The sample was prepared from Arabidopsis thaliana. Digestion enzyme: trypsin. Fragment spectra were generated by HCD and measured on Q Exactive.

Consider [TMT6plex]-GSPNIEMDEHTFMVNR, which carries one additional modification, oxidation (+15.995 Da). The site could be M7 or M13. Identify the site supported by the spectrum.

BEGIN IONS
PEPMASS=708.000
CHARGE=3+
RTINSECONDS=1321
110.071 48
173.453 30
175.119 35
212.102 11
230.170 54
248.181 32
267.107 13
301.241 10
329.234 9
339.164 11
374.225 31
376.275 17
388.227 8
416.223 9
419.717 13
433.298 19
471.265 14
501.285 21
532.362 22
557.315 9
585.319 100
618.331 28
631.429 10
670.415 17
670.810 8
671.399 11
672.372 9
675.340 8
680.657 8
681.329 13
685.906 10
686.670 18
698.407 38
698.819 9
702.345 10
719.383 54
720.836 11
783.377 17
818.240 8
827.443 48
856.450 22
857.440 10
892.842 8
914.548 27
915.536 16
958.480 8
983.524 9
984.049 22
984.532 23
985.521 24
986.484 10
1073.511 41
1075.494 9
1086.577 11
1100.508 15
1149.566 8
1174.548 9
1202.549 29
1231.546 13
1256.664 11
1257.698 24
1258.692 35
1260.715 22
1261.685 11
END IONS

Ion(s) y6 at 783.377, b8 at 1073.511 and b9 at 1202.549: match for M13, no match for M7. Modification site M13, peptide [TMT6plex]-GSPNIEMDEHTFM[Oxidation]VNR.

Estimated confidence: firm
Annotated peaks:
m/z 175.119: y1
m/z 388.227: y3
m/z 783.377: y6
m/z 374.225: b2
m/z 585.319: b4
m/z 698.407: b5
m/z 827.443: b6
m/z 958.480: b7
m/z 1073.511: b8
m/z 1202.549: b9
m/z 720.836: b11^2+
m/z 471.265: y4-CH4SO
m/z 618.331: y5-CH4SO
m/z 719.383: y6-CH4SO
m/z 1100.508: y9-CH4SO
m/z 1231.546: y10-CH4SO
m/z 686.670: p-CH4SO^3+
m/z 110.071: immonium H
m/z 230.170: intact tag